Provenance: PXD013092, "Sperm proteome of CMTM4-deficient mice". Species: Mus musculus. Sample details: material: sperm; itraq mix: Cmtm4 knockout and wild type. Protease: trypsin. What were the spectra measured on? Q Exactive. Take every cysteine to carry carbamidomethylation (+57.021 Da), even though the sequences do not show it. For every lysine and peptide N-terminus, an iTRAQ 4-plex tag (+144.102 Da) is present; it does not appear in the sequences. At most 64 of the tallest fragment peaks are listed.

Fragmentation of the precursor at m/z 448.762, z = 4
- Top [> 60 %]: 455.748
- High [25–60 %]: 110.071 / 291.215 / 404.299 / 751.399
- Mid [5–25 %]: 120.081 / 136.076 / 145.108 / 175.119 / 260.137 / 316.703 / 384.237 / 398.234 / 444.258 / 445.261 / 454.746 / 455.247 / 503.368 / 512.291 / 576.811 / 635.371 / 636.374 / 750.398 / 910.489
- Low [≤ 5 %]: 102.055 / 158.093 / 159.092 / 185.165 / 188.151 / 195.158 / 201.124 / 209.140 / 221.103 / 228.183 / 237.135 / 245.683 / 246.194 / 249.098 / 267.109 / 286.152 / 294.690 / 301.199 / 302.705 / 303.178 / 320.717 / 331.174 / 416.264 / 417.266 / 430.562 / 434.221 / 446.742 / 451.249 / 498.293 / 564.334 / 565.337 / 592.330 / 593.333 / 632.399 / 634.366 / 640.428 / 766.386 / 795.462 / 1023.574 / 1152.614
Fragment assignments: 291.22 y1, 404.30 y2, 503.37 y3, 640.43 y4, 320.72 y4²⁺, 632.40 b3, 316.70 b3²⁺, 795.46 b4, 398.23 b4²⁺, 910.49 b5, 455.75 b5²⁺, 1023.57 b6, 512.29 b6²⁺, 1152.61 b7, 576.81 b7²⁺, 430.56 b8³⁺, 446.74 b5-H2O²⁺, 444.26 precursor-H2O⁴⁺, 209.14 int. HV-CO, 237.14 int. HV, 249.10 int. EH-H2O, 267.11 int. EH, 102.06 immonium E, 110.07 immonium H, 136.08 immonium Y, 145.11 cleaved tag
Interpretation: KTNYDIEHVIK
Chance of being right: 0.99
Elemental formula: C73[13C]9H134N19[15N]3O22
Monoisotopic mass: 1791.0256 Da
Organism: Mus musculus
Stretches of unproven order: K1-N3